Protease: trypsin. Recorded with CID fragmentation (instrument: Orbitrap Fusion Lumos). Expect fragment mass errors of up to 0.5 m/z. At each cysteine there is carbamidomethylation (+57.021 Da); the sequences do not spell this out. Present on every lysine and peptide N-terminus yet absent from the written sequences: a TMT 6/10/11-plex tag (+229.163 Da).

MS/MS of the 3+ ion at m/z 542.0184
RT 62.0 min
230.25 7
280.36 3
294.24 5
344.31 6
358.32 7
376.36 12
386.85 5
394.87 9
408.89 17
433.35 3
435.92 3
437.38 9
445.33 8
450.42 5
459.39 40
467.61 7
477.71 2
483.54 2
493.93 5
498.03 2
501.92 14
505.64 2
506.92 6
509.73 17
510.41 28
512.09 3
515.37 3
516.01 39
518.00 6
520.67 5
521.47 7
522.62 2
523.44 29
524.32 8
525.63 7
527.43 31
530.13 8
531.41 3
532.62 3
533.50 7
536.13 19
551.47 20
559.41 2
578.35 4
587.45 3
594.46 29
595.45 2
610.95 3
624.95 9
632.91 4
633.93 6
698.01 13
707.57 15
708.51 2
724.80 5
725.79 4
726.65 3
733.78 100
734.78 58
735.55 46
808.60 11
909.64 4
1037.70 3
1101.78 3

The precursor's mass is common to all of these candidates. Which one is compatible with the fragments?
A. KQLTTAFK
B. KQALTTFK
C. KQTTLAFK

Which one? C, KQTTLAFK. Matched b and y ions: 12 for A, 12 for B and 16 for C.

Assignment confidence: secure, 99%
Matched peaks: 376.36 (y1), 523.44 (y2), 594.46 (y3), 707.57 (y4), 808.60 (y5), 909.64 (y6), 1037.70 (y7), 587.45 (b1), 294.24 (b1++), 408.89 (b3++), 459.39 (b4++), 516.01 (b5++), 1101.78 (b6), 551.47 (b6++), 624.95 (b7++), 510.41 (y7-H2O++), 559.41 (a1), 536.13 (parent-H2O+++), 524.32 (y2 M+1), 595.45 (y3 M+1), 708.51 (y4 M+1)